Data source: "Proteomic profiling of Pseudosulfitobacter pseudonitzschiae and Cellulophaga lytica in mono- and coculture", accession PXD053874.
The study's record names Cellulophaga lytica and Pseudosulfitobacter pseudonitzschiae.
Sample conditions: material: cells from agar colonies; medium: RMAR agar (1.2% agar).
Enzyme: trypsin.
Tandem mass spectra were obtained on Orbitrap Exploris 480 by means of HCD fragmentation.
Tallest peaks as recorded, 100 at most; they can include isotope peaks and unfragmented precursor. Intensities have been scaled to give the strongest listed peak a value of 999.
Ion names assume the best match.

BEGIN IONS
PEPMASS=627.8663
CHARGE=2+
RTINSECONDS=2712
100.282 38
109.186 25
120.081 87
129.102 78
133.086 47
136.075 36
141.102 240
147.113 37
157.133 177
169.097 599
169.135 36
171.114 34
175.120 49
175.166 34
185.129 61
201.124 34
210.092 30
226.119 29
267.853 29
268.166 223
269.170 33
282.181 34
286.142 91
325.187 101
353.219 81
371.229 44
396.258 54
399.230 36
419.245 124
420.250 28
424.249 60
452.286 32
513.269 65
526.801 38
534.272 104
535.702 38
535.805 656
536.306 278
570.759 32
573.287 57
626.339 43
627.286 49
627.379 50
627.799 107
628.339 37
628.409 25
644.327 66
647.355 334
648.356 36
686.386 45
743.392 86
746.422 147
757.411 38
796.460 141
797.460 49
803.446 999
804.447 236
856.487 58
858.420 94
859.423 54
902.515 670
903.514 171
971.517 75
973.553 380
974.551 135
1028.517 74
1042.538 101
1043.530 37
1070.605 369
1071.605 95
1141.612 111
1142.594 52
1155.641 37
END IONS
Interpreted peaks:
  175.120 y1 +R
  419.245 y3 +ML
  534.272 y4 +D
  647.355 y5 +L
  746.422 y6 +V
  803.446 y7 +G
  902.515 y8 +V
  973.553 y9 +A
  1070.605 y10 +P
  535.805 y10^2+
  185.129 b2 +AL
  282.181 b3 +P
  353.219 b4 +A
  452.286 b5 +V
  526.801 y10-18^2+
  157.133 a2
  141.102 internal PA-28
  169.097 internal PA
  171.114 internal AV
  268.166 internal PAV
  325.187 internal PAVG
  269.170 internal PAV iso1
  420.250 y3 iso1
  536.306 y10^2+ iso1
  648.356 y5 iso1
  804.447 y7 iso1
  903.514 y8 iso1
  974.551 y9 iso1
  1071.605 y10 iso1
Peptide call: ALPAVGVLDMLR [99%]
Modified residues: none
Chemical formula: C56H99N15O15S
Precursor mass error: +1.2 ppm
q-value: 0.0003
Taxon: Cellulophaga lytica
Order not fixed by the main ion series: A1-L2, M10-L11